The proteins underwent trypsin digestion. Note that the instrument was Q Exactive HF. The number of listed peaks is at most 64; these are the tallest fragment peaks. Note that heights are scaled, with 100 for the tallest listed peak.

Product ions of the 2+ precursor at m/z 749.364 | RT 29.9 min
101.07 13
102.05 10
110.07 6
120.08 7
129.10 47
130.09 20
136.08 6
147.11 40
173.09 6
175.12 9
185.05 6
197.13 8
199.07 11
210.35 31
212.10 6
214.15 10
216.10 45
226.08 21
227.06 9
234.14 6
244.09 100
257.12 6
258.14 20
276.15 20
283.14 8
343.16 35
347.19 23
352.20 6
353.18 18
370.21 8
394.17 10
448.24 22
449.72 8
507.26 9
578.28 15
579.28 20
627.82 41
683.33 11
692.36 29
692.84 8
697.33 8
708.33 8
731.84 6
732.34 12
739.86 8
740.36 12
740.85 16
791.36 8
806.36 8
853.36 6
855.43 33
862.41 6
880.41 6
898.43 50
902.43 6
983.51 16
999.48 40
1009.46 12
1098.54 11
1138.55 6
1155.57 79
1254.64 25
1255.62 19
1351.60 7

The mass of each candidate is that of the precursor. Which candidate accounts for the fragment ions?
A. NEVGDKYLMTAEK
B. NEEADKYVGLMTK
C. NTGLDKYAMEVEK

Answer: A
The matched b and y ions number 17 for A, 5 for B and 4 for C.

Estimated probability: 0.99
Assigned peaks: immonium E = 102.05 | y1-H2O = 129.10 | y1-NH3 = 130.09 | immonium Y = 136.08 | y1 = 147.11 | internal-TA = 173.09 | a2 = 216.10 | b2-H2O = 226.08 | b2-NH3 = 227.06 | b2 = 244.09 | y2-H2O = 258.14 | y2 = 276.15 | b3 = 343.16 | y3 = 347.19 | y4 = 448.24 | y10++ = 578.28 | y5 = 579.28 | y11++ = 627.82 | y12-H2O++ = 683.33 | y6 = 692.36 | p-H2O++ = 740.36 | p-NH3++ = 740.85 | b7 = 806.36 | y7 = 855.43 | b8-NH3 = 902.43 | y8 = 983.51 | y9 = 1098.54 | y10-NH3 = 1138.55 | y10 = 1155.57 | y11 = 1254.64 | b12 = 1351.60